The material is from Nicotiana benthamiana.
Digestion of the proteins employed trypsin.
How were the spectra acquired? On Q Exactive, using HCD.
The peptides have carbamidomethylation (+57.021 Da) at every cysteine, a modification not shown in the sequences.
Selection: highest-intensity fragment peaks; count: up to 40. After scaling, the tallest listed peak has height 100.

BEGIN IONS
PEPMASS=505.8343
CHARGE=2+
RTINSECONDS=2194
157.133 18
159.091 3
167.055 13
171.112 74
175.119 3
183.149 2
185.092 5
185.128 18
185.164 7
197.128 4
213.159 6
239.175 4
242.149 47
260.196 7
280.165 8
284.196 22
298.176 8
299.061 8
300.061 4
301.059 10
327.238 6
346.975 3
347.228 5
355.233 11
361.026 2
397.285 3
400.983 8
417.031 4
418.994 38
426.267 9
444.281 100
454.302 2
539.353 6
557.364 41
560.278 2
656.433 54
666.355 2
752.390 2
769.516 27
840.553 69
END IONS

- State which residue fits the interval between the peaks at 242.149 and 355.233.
  The observed gap, 113.084, agrees with the residue mass of leucine or isoleucine (L/I), 113.084.

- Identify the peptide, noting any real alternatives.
  AVALVLPSLK
Match confidence: confident, 99%
Competing matches: none

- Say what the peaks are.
  157.133: int(AL-CO); 171.112: b2; 185.092: int(PS); 185.128: int(AL); 185.164: int(LV-CO); 213.159: int(LV); 242.149: b3; 260.196: y2; 280.165: int(LPS-H2O); 284.196: int(VAL); 298.176: int(LPS); 327.238: a4; 347.228: y3; 355.233: b4; 426.267: y4-H2O; 444.281: y4; 454.302: b5; 539.353: y5-H2O; 557.364: y5; 656.433: y6; 769.516: y7; 840.553: y8

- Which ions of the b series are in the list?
  b2, b3, b4 and b5.

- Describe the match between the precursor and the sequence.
  The deviation from the calculated m/z of 505.8341 is +0.5 ppm.

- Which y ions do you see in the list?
  y2, y3, y4, y5, y6, y7 and y8.